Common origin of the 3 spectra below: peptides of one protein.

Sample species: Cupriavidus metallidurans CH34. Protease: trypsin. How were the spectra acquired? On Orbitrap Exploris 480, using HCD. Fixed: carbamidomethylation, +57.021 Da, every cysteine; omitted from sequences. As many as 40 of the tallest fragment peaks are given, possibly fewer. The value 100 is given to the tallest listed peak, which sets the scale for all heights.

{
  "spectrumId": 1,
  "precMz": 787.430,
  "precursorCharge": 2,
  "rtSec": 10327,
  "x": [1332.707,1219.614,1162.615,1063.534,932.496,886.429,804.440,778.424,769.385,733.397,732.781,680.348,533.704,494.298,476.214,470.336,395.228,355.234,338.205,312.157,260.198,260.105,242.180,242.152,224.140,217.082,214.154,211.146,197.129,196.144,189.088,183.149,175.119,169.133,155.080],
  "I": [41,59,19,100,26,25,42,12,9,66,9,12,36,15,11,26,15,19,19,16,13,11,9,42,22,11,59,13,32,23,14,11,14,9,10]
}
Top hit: QLLGVMQAPVSGFAR (0.99)
Peak labels:
169.133 → internal PV-28
175.119 → y1
197.129 → internal PV
214.154 → a2
224.140 → b2-18
242.152 → b2
260.105 → internal MQ
338.205 → b3-17
355.234 → b3
395.228 → b4-17
494.298 → b5-17
733.397 → y7
778.424 → p-18^2
804.440 → y8
932.496 → y9
1063.534 → y10
1162.615 → y11
1219.614 → y12
1332.707 → y13

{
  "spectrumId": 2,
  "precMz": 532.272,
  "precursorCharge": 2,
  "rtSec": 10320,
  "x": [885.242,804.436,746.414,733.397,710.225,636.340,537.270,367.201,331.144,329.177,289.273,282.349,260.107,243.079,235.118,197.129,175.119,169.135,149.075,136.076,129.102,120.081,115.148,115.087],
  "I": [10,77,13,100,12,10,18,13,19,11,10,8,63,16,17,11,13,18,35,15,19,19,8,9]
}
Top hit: MQAPVSGFAR (0.99)
Peak labels:
120.081 → imm. F
169.135 → internal PV-28
175.119 → y1
197.129 → internal PV
243.079 → b2-17
260.107 → b2
331.144 → b3
367.201 → y7^2
537.270 → y5
636.340 → y6
733.397 → y7
804.436 → y8

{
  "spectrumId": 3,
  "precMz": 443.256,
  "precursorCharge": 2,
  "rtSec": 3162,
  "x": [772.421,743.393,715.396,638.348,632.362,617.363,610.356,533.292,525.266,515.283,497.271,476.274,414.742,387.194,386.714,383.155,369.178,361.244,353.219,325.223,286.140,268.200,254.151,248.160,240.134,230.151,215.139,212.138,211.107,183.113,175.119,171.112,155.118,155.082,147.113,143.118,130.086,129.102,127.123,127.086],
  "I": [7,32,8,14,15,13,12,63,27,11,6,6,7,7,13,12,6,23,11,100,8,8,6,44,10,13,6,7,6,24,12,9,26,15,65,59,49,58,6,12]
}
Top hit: GIT(-18.01)VGDLTK (0.90)
Peak labels:
129.102 → y1-18
130.086 → y1-17
143.118 → a2
147.113 → y1
155.118 → internal T(-18.01)V-28
171.112 → b2
183.113 → internal T(-18.01)V
215.139 → internal LT
230.151 → y2-18
240.134 → internal T(-18.01)VG
248.160 → y2
254.151 → b3
286.140 → internal GDL
325.223 → a4
353.219 → b4
361.244 → y3
414.742 → y8^2
476.274 → y4
497.271 → a6
515.283 → y5-18
525.266 → b6
533.292 → y5
610.356 → a7
632.362 → y6
638.348 → b7
715.396 → y7

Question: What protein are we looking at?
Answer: Large ribosomal subunit protein uL10 (rplJ, Q1LI18).

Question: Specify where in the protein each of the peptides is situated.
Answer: GITVGDLTK (32-40), QLLGVMQAPVSGFAR (137-151), MQAPVSGFAR (142-151).

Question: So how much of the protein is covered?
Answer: The peptides include 24 of the 173 residues of the protein (14%).